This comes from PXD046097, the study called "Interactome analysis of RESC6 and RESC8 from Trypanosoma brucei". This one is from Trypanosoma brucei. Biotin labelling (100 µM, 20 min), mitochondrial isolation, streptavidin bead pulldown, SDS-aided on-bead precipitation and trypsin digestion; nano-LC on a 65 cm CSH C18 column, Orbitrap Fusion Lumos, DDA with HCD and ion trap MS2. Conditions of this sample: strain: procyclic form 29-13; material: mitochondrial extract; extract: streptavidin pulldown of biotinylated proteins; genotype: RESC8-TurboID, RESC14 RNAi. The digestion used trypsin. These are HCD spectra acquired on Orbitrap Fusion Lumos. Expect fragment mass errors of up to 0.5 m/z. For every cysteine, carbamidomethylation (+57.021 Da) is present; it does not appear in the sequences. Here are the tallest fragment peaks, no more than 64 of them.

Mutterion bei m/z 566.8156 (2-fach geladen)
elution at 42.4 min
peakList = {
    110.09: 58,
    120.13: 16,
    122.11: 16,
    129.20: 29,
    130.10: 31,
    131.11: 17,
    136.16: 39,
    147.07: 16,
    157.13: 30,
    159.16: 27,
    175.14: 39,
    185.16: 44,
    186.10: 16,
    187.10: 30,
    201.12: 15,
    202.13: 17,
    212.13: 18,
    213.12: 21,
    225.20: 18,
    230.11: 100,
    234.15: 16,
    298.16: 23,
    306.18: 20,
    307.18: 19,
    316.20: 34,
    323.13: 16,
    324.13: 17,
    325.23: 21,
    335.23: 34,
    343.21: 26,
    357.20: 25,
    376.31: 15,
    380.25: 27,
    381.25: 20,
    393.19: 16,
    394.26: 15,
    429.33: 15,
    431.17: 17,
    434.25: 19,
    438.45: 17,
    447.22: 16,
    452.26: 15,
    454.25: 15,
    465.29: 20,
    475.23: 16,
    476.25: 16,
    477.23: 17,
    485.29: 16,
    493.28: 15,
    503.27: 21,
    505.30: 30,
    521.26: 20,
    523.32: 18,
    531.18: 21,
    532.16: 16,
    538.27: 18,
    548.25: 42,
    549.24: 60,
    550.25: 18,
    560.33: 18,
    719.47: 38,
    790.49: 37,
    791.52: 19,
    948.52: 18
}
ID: DNLATLAVTSK - 99%
Monoisotopic mass: 1131.6136 Da | Matched intensity: 31% | Backbone bonds with an ion: 8 of 10 | Species: Trypanosoma brucei
What each peak is: y1 147.07, y2 234.15, y3 335.23, y4 434.25, y5 505.30, y7 719.47, y8 790.49, y9^2+ 452.26, b2 230.11, b3 343.21, y1-H2O 129.20, y1-NH3 130.10, b2-H2O 212.13, b2-NH3 213.12, b3-H2O 325.23, a2 202.13, y8 isotope 791.52